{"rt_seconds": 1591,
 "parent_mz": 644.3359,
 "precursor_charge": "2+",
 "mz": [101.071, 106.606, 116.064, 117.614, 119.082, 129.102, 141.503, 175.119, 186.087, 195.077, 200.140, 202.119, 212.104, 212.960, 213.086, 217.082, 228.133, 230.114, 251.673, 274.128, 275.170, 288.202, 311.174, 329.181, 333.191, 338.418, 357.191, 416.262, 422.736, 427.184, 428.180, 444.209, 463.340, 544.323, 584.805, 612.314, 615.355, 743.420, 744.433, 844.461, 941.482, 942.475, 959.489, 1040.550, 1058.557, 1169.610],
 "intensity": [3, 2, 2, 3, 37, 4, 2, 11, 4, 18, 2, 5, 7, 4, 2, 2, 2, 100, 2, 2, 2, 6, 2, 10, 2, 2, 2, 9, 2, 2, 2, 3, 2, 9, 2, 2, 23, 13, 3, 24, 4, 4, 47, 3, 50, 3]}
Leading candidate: TQVDTQAQQLR
Match probability: 99%
PTMs: none | Molecular formula: C52H90N18O20 | Share of listed intensity explained: 78% | Protein: Apolipoprotein A-IV (APOA4, Q32PJ2) | Position in protein: 144-154 | Taxon: Bos taurus
Peak labels:
101.071 → Q immonium
175.119 → y1
200.140 → internal QV-28
202.119 → a2
212.104 → b2-18
213.086 → b2-17
217.082 → internal DT
228.133 → internal QV
230.114 → b2
288.202 → y2
311.174 → b3-18
329.181 → b3
416.262 → y3
422.736 → y7(2+)
427.184 → b4-17
444.209 → b4
544.323 → y4
584.805 → y10-18(2+)
615.355 → y5
743.420 → y6
844.461 → y7
941.482 → y8-18
942.475 → y8-17
959.489 → y8
1040.550 → y9-18
1058.557 → y9

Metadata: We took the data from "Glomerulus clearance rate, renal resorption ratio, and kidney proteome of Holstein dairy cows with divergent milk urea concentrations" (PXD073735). The biological material was derived from Bos taurus. The sample: strain: German Holstein; material: kidney cortex and medulla; medium: total mixed ration, 15% crude protein. Proteins were digested with trypsin. Instrument used: Q Exactive HF.